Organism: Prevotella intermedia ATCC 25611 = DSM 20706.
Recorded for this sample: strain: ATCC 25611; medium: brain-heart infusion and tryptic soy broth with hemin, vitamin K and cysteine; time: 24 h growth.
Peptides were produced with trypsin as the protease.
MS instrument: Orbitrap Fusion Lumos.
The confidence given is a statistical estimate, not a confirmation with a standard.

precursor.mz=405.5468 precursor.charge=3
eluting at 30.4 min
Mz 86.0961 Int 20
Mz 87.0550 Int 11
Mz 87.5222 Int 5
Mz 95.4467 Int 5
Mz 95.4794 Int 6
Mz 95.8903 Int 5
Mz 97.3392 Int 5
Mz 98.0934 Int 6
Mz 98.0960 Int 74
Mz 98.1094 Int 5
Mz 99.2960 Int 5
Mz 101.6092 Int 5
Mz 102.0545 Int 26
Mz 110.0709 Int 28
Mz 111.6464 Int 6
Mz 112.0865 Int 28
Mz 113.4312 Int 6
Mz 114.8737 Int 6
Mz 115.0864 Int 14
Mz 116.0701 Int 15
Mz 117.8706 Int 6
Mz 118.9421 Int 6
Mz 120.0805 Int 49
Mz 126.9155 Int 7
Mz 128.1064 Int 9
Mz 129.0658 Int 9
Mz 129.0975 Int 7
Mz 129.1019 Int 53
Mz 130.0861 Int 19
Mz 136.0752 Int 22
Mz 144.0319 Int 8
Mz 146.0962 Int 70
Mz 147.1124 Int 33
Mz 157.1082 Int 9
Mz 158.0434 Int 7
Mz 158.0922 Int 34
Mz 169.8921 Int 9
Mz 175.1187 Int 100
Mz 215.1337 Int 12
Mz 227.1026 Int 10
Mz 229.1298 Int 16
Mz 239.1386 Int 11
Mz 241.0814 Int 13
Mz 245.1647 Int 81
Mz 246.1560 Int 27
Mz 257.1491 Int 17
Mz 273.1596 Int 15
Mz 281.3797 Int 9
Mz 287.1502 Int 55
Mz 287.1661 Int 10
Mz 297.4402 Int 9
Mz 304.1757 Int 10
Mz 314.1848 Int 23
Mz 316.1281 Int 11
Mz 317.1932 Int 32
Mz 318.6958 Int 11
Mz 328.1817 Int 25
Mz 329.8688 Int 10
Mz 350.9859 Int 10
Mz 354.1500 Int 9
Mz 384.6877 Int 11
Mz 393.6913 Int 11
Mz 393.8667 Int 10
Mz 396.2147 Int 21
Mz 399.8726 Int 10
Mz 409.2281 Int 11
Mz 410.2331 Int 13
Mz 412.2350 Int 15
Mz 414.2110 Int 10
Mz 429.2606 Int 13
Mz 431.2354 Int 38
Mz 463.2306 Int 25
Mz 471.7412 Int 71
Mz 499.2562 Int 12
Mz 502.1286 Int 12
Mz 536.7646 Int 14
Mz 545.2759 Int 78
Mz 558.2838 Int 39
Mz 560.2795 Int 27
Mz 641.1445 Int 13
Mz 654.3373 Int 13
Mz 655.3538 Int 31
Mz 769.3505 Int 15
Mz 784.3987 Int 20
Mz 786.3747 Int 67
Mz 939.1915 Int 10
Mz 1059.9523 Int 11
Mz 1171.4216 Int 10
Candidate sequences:
1. [Delta:H(2)C(2)]-VFRPEENAAR (prob. 0.90)
PTMs: an acetaldehyde adduct on the N-terminus; Bond coverage: 8 of 9; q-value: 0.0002; Neutral mass: 1213.619 Da; Order not fixed by the main ion series: P4-E5
Peaks accounted for: 175.1187: y1 | 246.1560: y2 | 317.1932: y3 | 431.2354: y4 | 560.2795: y5 | 786.3747: y7 | 393.6913: y7(2+) | 471.7412: y8(2+) | 545.2759: y9(2+) | 273.1596: b2 | 429.2606: b3 | 215.1337: b3(2+) | 655.3538: b5 | 328.1817: b5(2+) | 784.3987: b6 | 157.1082: y1-H2O | 158.0922: y1-NH3 | 229.1298: y2-NH3 | 414.2110: y4-NH3 | 769.3505: y7-NH3 | 384.6877: y7-H2O(2+) | 463.2306: y8-NH3(2+) | 536.7646: y9-NH3(2+) | 412.2350: b3-NH3 | 98.0960: a1 | 245.1647: a2 | 399.8726: precursor-NH3(3+) | 227.1026: internal PE | 304.1757: internal FR | 87.0550: imm N | 102.0545: imm E | 112.0865: imm R-NH3 | 120.0805: imm F